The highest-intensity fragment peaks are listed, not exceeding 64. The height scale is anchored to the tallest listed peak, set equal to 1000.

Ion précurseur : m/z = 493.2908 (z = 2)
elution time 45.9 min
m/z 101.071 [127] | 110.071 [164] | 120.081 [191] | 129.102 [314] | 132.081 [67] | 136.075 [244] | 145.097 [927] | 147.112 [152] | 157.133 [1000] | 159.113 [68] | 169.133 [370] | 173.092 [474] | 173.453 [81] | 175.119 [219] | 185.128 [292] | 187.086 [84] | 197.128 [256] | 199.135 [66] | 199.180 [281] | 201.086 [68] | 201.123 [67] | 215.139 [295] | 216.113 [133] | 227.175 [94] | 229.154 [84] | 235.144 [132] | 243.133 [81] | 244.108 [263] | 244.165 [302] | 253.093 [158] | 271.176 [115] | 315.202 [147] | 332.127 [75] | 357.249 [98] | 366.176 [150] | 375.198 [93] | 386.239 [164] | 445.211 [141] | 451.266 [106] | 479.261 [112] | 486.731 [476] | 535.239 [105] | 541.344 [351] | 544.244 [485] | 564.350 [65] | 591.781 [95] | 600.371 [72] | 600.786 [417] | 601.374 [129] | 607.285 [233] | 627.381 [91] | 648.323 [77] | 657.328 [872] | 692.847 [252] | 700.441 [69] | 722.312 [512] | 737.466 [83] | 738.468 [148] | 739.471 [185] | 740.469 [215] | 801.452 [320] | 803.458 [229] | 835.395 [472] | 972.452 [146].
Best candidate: AIAEMILPK
Match confidence: 99%
Modifications: none; Molecular formula: C45H80N10O12S; Calculated mass: 984.5678 Da; Mass error: -0.8 ppm; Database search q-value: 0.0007; Protein's organism: Escherichia coli; Precursor neutral mass: 984.567 Da; Residues whose order the peaks leave open: A1-I2, A3-E4, M5-I6
Peak labels: 147.112 (y1+) | 244.165 (y2+) | 357.249 (y3+) | 601.374 (y5+) | 801.452 (y7+) | 185.128 (b2+) | 129.102 (y1-H2O+) | 157.133 (a2+)

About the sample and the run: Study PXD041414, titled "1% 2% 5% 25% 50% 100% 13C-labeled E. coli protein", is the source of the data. Sample: Escherichia coli. The sample: material: cells; medium: M9 minimal medium with glucose; extract: TCA-acetone protein extract, FASP tryptic digest; treatment: 13C-glucose labelling; dose: 5% 13C atom abundance. The protease here was trypsin. Instrument: Orbitrap Fusion (fragmentation by HCD).